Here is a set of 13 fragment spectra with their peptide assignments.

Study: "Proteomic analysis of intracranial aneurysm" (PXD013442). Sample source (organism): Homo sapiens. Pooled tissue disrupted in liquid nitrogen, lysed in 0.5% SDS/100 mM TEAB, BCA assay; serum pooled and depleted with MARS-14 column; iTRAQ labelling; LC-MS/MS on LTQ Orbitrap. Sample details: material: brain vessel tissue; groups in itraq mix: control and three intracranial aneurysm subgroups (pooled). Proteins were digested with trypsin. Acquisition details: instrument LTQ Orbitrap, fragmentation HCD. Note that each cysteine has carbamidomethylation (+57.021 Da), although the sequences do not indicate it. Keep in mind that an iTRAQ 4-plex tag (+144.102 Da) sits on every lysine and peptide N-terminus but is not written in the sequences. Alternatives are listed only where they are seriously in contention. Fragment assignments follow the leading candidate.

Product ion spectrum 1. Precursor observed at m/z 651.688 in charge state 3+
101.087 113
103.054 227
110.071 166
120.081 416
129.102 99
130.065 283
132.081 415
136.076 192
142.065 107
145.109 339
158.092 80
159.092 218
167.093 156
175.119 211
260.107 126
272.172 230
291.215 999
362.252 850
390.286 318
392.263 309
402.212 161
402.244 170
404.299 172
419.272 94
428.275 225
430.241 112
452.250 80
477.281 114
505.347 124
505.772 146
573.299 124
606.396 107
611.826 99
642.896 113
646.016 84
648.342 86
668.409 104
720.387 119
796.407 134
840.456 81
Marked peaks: y1 (291.22); y2 (362.25); y3 (477.28); y7²⁺ (505.77); y13²⁺ (840.46); b2 (402.21); b12²⁺ (796.41); precursor-NH3³⁺ (646.02); imm. F (120.08); tag ion (145.11)
Possible sequences:
#1 EQLSLLDRFTEDAK: good
Chemical formula: C80[13C]6H141N21[15N]2O28
Protein: Alpha-1-antichymotrypsin (SERPINA3, P01011)
Order taken from the database: L3-D7, R8-E11

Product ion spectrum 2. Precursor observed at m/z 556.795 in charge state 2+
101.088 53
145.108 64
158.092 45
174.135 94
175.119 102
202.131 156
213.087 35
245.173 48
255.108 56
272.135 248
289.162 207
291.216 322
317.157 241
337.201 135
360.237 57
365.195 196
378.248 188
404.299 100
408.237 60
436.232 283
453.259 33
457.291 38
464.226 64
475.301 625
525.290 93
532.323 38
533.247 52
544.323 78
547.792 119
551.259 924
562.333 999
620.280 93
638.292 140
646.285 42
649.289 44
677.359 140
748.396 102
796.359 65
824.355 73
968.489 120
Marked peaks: y1 (291.22); y2 (378.25); y3 (475.30); y4 (562.33); y5 (677.36); y6 (748.40); b1 (202.13); b2 (365.20); b3 (436.23); b4 (551.26); b5 (638.29); y2-H2O (360.24); y3-H2O (457.29); y4-H2O (544.32); b4-H2O (533.25); b5-H2O (620.28); a1 (174.14); a2 (337.20); a3 (408.24); precursor-H2O²⁺ (547.79); tag ion (145.11)
Possible sequences:
#1 GYADSPSK: firm
Chemical formula: C43[13C]6H77N11[15N]2O16
Protein: Adenylyl cyclase-associated protein 1 (CAP1, Q01518)
Order taken from the database: none

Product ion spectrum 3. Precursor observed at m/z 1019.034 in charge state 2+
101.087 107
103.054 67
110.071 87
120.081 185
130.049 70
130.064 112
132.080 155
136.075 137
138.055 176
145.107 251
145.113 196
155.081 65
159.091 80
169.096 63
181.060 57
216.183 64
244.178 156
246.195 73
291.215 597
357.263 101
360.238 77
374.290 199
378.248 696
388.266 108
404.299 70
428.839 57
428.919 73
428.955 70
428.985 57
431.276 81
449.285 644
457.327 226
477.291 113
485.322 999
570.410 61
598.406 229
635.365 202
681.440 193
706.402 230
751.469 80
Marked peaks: y1 (291.22); y2 (378.25); y3 (449.29); y4 (635.37); y5 (706.40); b1 (244.18); b2 (357.26); b3 (485.32); b4 (598.41); y2-H2O (360.24); y3-H2O (431.28); b5-H2O (681.44); a1 (216.18); a3 (457.33); a4 (570.41); imm. W (159.09)
Possible sequences:
#1 VLQLTSWDEDAWASK: firm
Chemical formula: C87[13C]6H141N21[15N]2O28
Protein: Vinculin (VCL, P18206)
Order taken from the database: T5-D10

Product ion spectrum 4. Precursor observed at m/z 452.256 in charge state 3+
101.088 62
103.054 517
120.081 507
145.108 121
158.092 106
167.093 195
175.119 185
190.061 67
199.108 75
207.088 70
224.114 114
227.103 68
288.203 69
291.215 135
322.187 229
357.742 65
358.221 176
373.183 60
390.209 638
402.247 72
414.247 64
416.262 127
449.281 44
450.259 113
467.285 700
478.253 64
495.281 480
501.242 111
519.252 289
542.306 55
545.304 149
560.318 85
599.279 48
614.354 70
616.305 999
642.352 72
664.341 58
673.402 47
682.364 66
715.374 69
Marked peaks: y1 (175.12); y4 (416.26); y5 (545.30); y6 (682.36); b4 (560.32); b5 (673.40); y1-NH3 (158.09); b3-H2O (414.25); b4-H2O (542.31); tag ion (145.11)
Possible sequences:
#1 SLSQIHEAAVR: good
Chemical formula: C55[13C]3H99N18[15N]O18
Protein: Myoferlin (MYOF, Q9NZM1)
Order taken from the database: S1-Q4, A8-V10

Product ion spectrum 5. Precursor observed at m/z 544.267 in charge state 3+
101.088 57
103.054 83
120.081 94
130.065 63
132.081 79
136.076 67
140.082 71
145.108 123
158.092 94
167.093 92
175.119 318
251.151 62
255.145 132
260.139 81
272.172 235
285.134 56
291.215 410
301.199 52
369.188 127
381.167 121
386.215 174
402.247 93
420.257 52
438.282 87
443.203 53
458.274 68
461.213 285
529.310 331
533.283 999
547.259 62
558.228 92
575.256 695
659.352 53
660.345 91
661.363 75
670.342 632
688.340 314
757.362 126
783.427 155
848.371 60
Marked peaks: y1 (175.12); y2 (272.17); y3 (386.22); y4 (533.28); y5 (670.34); y6 (783.43); b1 (260.14); b3 (461.21); b4 (575.26); b5 (688.34); b6 (848.37); y1-NH3 (158.09); y2-NH3 (255.15); y3-NH3 (369.19); b3-H2O (443.20); b4-NH3 (558.23); a4 (547.26); a5 (660.35); int LH (251.15); int HF (285.13); imm. F (120.08); tag ion (145.11)
Possible sequences:
#1 DSNNLCLHFNPR: firm
Chemical formula: C66[13C]3H107N22[15N]O21S
Protein: Galectin-1 (LGALS1, P09382)
Order taken from the database: S2-N3

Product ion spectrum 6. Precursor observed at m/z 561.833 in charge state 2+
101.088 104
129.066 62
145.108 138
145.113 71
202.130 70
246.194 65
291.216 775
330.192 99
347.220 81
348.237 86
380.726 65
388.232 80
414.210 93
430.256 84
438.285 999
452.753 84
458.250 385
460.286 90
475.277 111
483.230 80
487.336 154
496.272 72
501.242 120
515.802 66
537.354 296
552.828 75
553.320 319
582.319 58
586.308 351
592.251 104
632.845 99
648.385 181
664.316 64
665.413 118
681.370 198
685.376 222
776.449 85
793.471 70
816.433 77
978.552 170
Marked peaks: y1 (291.22); y2 (438.29); y3 (537.35); y4 (665.41); y5 (793.47); b1 (202.13); b2 (330.19); b3 (458.25); b4 (586.31); b5 (685.38); y4-NH3 (648.39); y5-NH3 (776.45); y6-NH3²⁺ (452.75); a3 (430.26); precursor-H2O²⁺ (552.83); precursor-NH3²⁺ (553.32)
Possible sequences:
#1 GQQQVFK: firm
Chemical formula: C45[13C]6H83N13[15N]2O13
Protein: Trifunctional enzyme subunit alpha, mitochondrial (HADHA, P40939)
Order taken from the database: none

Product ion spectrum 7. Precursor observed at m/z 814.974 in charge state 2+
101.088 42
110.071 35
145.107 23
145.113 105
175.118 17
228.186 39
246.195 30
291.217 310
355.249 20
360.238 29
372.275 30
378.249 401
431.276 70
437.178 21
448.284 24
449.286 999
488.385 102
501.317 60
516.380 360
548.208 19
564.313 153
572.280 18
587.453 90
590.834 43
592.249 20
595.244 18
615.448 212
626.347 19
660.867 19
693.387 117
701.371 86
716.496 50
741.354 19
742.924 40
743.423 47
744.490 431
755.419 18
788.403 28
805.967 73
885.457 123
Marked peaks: y1 (291.22); y2 (378.25); y3 (449.29); y4 (564.31); y5 (701.37); y6 (788.40); y7 (885.46); y10²⁺ (693.39); b2 (516.38); b3 (615.45); b4 (744.49); b8²⁺ (590.83); b9²⁺ (626.35); y2-H2O (360.24); y3-H2O (431.28); b10-H2O²⁺ (660.87); a2 (488.39); a3 (587.45); a4 (716.50); precursor-H2O²⁺ (805.97); int KV (372.28); int PSHD (437.18); int KVE (501.32); imm. H (110.07)
Possible sequences:
#1 VKVEPSHDASK: firm
Chemical formula: C63[13C]9H121N18[15N]3O21
Protein: Filamin-A (FLNA, P21333)
Order taken from the database: none

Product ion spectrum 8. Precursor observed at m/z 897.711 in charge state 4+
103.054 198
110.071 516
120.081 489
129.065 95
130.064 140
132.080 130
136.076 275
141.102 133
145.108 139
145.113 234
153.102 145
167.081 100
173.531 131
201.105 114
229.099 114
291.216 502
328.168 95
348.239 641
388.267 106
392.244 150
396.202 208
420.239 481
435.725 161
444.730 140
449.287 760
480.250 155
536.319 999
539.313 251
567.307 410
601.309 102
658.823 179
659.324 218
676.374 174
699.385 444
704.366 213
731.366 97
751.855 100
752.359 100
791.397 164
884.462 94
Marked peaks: y1 (291.22); y2 (348.24); y3 (449.29); y4 (536.32); y5 (699.39); y7 (884.46); b3 (420.24); b4 (567.31); b5 (704.37); b6 (791.40); b6²⁺ (396.20); b7²⁺ (444.73); b8²⁺ (480.25); b10²⁺ (601.31); b11²⁺ (658.82); b13²⁺ (751.86); b7-H2O²⁺ (435.73); a3 (392.24); a4 (539.31); a5 (676.37); int GA (129.07); int PM-CO (201.11); int PM (229.10); int PMV (328.17); imm. H (110.07); imm. F (120.08); imm. Y (136.08); b11²⁺ 13C (659.32); b13²⁺ 13C (752.36)
Possible sequences:
#1 FGAFHSPALEDADFDGKPMVLVAGQYSTGK: firm
Chemical formula: C155[13C]9H247N38[15N]3O47S
Protein: EH domain-containing protein 2 (EHD2, Q9NZN4)
Order taken from the database: F1-A3, L9-E10, A12-D13, F14-A23, G24-Q25

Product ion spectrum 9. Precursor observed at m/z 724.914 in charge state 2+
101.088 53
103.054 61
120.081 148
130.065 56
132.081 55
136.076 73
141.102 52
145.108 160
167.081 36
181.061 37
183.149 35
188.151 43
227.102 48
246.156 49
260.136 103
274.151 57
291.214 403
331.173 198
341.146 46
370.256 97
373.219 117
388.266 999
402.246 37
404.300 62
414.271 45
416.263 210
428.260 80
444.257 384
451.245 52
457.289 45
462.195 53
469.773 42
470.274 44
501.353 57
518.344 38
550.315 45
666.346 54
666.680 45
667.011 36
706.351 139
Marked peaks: y1 (291.21); y2 (388.27); y3 (501.35); b1 (274.15); b2 (373.22); b3 (444.26); b5 (706.35); y2-H2O (370.26); a1 (246.16); a3 (416.26); imm. F (120.08); tag ion (145.11)
Possible sequences:
#1 EVAFDLEIPK: firm
Chemical formula: C62[13C]6H109N13[15N]2O19
Protein: Inter-alpha-trypsin inhibitor heavy chain H1 (ITIH1, P19827)
Order taken from the database: F4-D5, L6-E7

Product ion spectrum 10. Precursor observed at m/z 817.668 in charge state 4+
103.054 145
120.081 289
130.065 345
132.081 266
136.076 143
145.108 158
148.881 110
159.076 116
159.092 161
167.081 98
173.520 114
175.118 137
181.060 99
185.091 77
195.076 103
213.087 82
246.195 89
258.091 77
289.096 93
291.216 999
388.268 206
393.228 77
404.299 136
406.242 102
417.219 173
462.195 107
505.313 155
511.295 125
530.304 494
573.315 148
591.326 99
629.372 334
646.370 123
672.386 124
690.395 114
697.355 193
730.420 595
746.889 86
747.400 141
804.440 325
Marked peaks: y1 (291.22); y2 (406.24); y3 (505.31); y6²⁺ (511.30); y10²⁺ (697.36); y11²⁺ (746.89); b2 (393.23); b4 (591.33); b5 (690.40); b6 (804.44); b4-H2O (573.32); b5-H2O (672.39); imm. F (120.08); tag ion (145.11)
Possible sequences:
#1 TFPTVNPSTGEVICQVAEGDKEDVDK: good
Chemical formula: C132[13C]9H227N34[15N]3O49S
Protein: Aldehyde dehydrogenase, mitochondrial (ALDH2, P05091)
Order taken from the database: T1-F2, P3-T4, P7-Q15, A17-D20, K21-D23

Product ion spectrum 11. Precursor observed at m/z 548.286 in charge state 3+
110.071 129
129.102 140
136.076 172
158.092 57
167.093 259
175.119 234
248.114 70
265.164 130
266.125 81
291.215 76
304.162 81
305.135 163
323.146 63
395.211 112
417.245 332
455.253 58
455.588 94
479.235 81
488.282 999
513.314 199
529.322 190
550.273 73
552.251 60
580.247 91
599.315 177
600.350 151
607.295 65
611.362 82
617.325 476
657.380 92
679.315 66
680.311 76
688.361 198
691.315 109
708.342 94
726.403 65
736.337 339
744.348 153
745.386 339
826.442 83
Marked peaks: y1 (175.12); y4 (513.31); y5 (600.35); y7 (826.44); b3 (529.32); b3²⁺ (265.16); b4 (657.38); y1-NH3 (158.09)
Possible sequences:
#1 RLDQCPESPLQR: firm
Chemical formula: C65[13C]3H115N22[15N]O22S
Protein: Keratinocyte proline-rich protein (KPRP, Q5T749)
Order taken from the database: R1-D3, P6-E7, P9-Q11

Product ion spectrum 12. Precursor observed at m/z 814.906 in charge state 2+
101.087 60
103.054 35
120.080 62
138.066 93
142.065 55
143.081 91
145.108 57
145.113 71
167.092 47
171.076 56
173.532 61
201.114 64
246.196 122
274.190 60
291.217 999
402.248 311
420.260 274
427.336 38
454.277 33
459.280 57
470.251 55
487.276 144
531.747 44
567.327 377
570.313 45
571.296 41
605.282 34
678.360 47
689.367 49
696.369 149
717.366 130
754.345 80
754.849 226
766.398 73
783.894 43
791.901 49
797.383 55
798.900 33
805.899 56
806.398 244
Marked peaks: y1 (291.22); y2 (420.26); y3 (567.33); y4 (696.37); b3 (487.28); b5 (717.37); b8²⁺ (531.75); b9²⁺ (605.28); y1-NH3 (274.19); y2-H2O (402.25); y4-H2O (678.36); b3-NH3 (470.25); b4-H2O (570.31); b4-NH3 (571.30); a3 (459.28); precursor-H2O²⁺ (805.90); precursor-NH3²⁺ (806.40); imm. F (120.08)
Possible sequences:
#1 RGETESEEFEK: firm
Chemical formula: C63[13C]6H109N17[15N]2O26
Protein: Caldesmon (CALD1, Q05682)
Order taken from the database: R1-E3, T4-E5, S6-E7

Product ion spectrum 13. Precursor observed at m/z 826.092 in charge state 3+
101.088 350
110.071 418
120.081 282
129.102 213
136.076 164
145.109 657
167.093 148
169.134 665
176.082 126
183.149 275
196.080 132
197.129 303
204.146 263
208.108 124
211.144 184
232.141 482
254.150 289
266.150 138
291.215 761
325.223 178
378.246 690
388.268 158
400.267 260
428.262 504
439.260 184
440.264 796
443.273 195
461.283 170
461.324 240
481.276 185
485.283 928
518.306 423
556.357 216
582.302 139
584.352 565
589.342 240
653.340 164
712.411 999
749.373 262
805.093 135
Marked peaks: y1 (291.22); y2 (378.25); y4 (582.30); y5 (653.34); b1 (232.14); b3 (428.26); b4 (485.28); b5 (584.35); b6 (712.41); y3-CH4SO (461.28); y4-CH4SO (518.31); y5-CH4SO (589.34); y6-CH4SO (749.37); a1 (204.15); a3 (400.27); a5 (556.36); int PV-CO (169.13); int PI-CO (183.15); int PV (197.13); int PI (211.14); int PVG (254.15); int PVGVQ (481.28); imm. H (110.07); imm. F (120.08); tag ion (145.11)
Possible sequences:
#1 SPVGVQPILNEHTFCAGM[Oxidation]SK: good
Chemical formula: C102[13C]6H174N28[15N]2O32S2
Protein: Haptoglobin (HP, P00738)
Order taken from the database: P2-V3, P7-C15, G17-M18